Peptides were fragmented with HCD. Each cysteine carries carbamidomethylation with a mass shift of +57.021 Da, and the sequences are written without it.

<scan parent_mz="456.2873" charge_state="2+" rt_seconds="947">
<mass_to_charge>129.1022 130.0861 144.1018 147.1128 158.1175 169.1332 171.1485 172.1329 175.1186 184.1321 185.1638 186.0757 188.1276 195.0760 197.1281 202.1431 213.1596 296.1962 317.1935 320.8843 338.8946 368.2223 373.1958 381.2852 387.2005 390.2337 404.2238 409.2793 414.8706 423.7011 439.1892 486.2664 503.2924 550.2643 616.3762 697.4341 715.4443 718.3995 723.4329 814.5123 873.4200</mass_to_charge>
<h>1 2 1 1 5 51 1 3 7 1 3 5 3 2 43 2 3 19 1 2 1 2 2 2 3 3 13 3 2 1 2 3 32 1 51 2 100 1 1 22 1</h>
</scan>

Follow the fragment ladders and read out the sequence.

Neutral precursor mass: 910.560 Da, from m/z 456.2873 at charge 2+.

y series, C-terminal residue first, counted from water plus a proton (19.018):
y1 175.1186: +156.1008 = R
y3 317.1935: +142.0749 = maybe A + A
y4 404.2238: +87.0303 = S
y5 503.2924: +99.0686 = V
y6 616.3762: +113.0838 = L/I
y7 715.4443: +99.0681 = V
y8 814.5123: +99.0680 = V
Subtracting the last y ion from MH+: 97.06 = P

We read the b series from the N-terminus, starting from a proton (1.007):
b2 197.1281: +196.1208 = maybe P + V; order not shown
b3 296.1962: +99.0681 = V
b4 409.2793: +113.0831 = L/I

That gives PVVLVS[142.0749 Da]R; these steps do not settle the rest. I and L are not distinguished.

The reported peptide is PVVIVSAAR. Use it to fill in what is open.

142.0749 = AA (calculated 142.074)
Calculated mass 910.560 Da; observed 910.560 Da.

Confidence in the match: 99%
Ions assigned: 169.13 = a2, 175.12 = y1, 185.16 = internal VI-CO, 197.13 = b2, 213.16 = internal VI, 296.20 = b3, 317.19 = y3, 381.29 = a4, 387.20 = y4-NH3, 404.22 = y4, 409.28 = b4, 486.27 = y5-NH3, 503.29 = y5, 616.38 = y6, 697.43 = y7-H2O, 715.44 = y7, 814.51 = y8